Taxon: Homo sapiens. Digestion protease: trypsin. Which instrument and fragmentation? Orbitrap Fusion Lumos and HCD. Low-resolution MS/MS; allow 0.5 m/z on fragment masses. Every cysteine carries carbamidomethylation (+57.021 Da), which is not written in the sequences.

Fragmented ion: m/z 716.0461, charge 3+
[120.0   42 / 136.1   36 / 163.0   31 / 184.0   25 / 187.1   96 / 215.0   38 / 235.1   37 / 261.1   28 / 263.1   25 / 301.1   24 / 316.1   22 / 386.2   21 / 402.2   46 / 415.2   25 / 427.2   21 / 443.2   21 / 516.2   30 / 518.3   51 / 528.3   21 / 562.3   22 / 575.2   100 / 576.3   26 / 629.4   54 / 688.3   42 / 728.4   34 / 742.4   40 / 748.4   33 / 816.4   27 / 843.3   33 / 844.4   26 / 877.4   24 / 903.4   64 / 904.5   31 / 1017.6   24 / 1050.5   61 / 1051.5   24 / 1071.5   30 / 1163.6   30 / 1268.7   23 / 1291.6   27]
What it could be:
  DVTEALILQLFSQIGPCKN (confidence 0.99)
PTMs: only the fixed ones
Molecular formula: C95H156N24O30S
Monoisotopic mass: 2145.1140 Da
Mass error: +1.2 ppm
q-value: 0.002
Observed mass: 2145.116 Da
Ions assigned:
120.0 imm. F
187.1 a(2)
215.0 b(2)
261.1 y(2)
316.1 b(3)
427.2 b(4)-H2O
516.2 b(5)
518.3 y(4)
575.2 y(5)
576.3 y(5) 13C
629.4 b(6)
688.3 y(6)
742.4 b(7)
816.4 y(7)
903.4 y(8)
904.5 y(8) 13C
1050.5 y(9)
1051.5 y(9) 13C
1163.6 y(10)
1291.6 y(11)